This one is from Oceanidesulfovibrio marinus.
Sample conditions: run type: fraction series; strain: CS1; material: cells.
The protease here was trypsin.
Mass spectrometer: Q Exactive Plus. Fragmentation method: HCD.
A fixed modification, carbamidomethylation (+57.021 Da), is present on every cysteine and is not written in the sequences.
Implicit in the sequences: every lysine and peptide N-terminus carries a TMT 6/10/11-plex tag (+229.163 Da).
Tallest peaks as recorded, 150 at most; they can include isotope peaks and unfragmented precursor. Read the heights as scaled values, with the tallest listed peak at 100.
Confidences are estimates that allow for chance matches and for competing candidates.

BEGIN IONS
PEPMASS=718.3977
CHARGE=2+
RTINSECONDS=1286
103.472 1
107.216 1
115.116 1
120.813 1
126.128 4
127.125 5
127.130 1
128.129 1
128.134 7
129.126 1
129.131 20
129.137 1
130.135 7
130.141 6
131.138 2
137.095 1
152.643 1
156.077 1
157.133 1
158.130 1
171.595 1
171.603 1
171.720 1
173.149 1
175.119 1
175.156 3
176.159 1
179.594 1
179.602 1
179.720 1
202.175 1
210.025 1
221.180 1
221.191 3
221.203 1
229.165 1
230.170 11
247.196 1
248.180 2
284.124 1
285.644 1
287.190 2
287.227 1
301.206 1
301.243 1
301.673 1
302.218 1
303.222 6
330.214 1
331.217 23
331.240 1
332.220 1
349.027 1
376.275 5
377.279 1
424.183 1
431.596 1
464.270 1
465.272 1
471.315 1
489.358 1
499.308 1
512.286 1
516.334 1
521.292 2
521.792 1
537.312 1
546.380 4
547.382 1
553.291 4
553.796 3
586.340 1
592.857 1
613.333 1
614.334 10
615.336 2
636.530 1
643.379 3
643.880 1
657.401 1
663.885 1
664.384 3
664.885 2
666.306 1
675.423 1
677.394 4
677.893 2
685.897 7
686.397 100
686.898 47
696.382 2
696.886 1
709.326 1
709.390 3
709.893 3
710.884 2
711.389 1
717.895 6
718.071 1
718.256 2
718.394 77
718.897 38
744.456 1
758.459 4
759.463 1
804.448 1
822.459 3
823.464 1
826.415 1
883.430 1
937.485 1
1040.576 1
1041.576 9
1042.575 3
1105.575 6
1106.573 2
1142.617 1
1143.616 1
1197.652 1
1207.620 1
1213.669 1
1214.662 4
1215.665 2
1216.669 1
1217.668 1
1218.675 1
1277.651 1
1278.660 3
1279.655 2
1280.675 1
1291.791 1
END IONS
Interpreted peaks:
376.275  y1+ +K
489.358  y2+ +L
546.380  y3+ +G
675.423  y4+ +E
822.459  y5+ +M[Oxidation]
937.485  y6+ +D
1105.575  y8+ +PA
553.291  y8++
331.217  b1+ +T
499.308  b3+ +PA
614.334  b4+ +D
758.459  y5-CH4SO+
804.448  y5-H2O+
1041.576  y8-CH4SO+
521.292  y8-CH4SO++
826.415  b6-CH4SO+
883.430  b7-CH4SO+
303.222  a1+
471.315  a3+
586.340  a4+
686.397  precursor-CH4SO++
709.390  precursor-H2O++
718.394  precursor++
284.124  int(PAD)
230.170  tag ion
126.128  tag reporter
127.125  tag reporter
127.130  tag reporter
128.129  tag reporter
128.134  tag reporter
129.126  tag reporter
129.131  tag reporter
129.137  tag reporter
130.135  tag reporter
130.141  tag reporter
131.138  tag reporter
332.220  b1+ iso1
377.279  y1+ iso1
521.792  y8-CH4SO++ iso1
547.382  y3+ iso1
553.796  y8++ iso1
615.336  b4+ iso1
686.898  precursor-CH4SO++ iso1
709.893  precursor-H2O++ iso1
718.897  precursor++ iso1
759.463  y5-CH4SO+ iso1
823.464  y5+ iso1
1042.575  y8-CH4SO+ iso1
1106.573  y8+ iso1
Candidate: TPADM[Oxidation]EGLK [almost certain]
PTMs: oxidation on M5; Formula: C56[13C]8H108N12[15N]2O20S; Calculated monoisotopic mass: 1434.7794 Da; Precursor mass error: +1.0 ppm; Matched intensity: 83%; Cleavages seen: 7 of 8